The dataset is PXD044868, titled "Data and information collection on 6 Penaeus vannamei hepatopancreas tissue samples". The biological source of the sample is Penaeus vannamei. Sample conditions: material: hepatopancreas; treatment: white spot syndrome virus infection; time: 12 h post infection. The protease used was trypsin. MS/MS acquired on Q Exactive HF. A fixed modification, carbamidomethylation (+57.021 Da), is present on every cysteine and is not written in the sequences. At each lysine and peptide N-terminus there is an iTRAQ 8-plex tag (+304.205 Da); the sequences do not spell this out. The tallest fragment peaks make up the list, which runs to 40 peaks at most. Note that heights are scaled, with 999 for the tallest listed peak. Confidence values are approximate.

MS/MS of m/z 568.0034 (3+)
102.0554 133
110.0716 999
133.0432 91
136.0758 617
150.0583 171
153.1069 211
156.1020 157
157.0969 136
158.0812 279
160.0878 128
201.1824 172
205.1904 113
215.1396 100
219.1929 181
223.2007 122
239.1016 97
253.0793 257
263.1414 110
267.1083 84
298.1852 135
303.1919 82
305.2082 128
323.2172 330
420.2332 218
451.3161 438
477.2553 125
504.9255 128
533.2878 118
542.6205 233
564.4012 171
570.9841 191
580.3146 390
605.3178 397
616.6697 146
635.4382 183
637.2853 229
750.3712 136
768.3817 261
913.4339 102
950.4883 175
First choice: GQDYISVAIK (0.99)
Cleavages seen: 5 of 9 | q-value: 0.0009 | Source protein: Putative basement membrane-specific heparan sulfate proteoglycan core protein isoform X11 (C7M84_005268, A0A3R7SUV3) | Measured neutral mass: 1700.988 Da | Stretches of unproven order: G1-D3, I5-V7
What each peak is:
102.0554 133 n/a
110.0716 999 n/a
133.0432 91 n/a
136.0758 617 imm Y
150.0583 171 n/a
153.1069 211 n/a
156.1020 157 n/a
157.0969 136 n/a
158.0812 279 n/a
160.0878 128 n/a
201.1824 172 n/a
205.1904 113 n/a
215.1396 100 n/a
219.1929 181 n/a
223.2007 122 n/a
239.1016 97 n/a
253.0793 257 n/a
263.1414 110 n/a
267.1083 84 n/a
298.1852 135 n/a
303.1919 82 n/a
305.2082 128 n/a
323.2172 330 n/a
420.2332 218 n/a
451.3161 438 y1
477.2553 125 n/a
504.9255 128 n/a
533.2878 118 n/a
542.6205 233 n/a
564.4012 171 y2
570.9841 191 n/a
580.3146 390 n/a
605.3178 397 b3
616.6697 146 n/a
635.4382 183 y3
637.2853 229 n/a
750.3712 136 b4-18
768.3817 261 b4
913.4339 102 n/a
950.4883 175 b6-18